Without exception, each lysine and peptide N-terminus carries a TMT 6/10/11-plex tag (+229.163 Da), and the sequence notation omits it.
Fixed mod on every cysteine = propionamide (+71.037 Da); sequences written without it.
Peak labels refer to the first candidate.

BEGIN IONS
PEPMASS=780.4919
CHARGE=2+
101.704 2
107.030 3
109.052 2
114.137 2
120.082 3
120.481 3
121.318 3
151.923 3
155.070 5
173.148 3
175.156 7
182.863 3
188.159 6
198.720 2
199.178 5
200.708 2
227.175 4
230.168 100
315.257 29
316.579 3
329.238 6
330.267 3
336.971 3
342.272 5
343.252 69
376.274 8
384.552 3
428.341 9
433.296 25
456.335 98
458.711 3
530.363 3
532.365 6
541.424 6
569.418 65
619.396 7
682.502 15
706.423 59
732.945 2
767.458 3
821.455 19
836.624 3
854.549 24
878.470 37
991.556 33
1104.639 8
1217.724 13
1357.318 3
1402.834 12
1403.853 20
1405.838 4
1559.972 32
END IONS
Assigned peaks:
y1+: 376.274
y2+: 433.296
y3+: 532.365
y4+: 619.396
y5+: 706.423
y6+: 821.455
y7+: 878.470
y8+: 991.556
y9+: 1104.639
y10+: 1217.724
b1+: 343.252
b2+: 456.335
b3+: 569.418
b4+: 682.502
b6+: 854.549
a1+: 315.257
a2+: 428.341
a3+: 541.424
prec+: 1559.972
internal-LI-CO: 199.178
internal-LI: 227.175
cleaved tag: 230.168
Interpretation: LLIIGN(deam)SSVGK
How sure: 35%
Other candidates: LLLIGN(deam)SSVGK 30%; ILIIGN(deam)SSVGK 30%
Precursor neutral mass: 1558.969 Da

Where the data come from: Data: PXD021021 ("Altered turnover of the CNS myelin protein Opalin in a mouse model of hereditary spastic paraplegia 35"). The sample originates from Mus musculus. Recorded for this sample: material: brain myelin; mixed conditions: wild type and FA2H knockout at 6, 13 and 17 months. The digesting enzyme was trypsin. The measurements were made on LTQ Orbitrap Velos. Peaks come from MaxQuant's processed lists, in which most multiply charged fragments are given as 1+.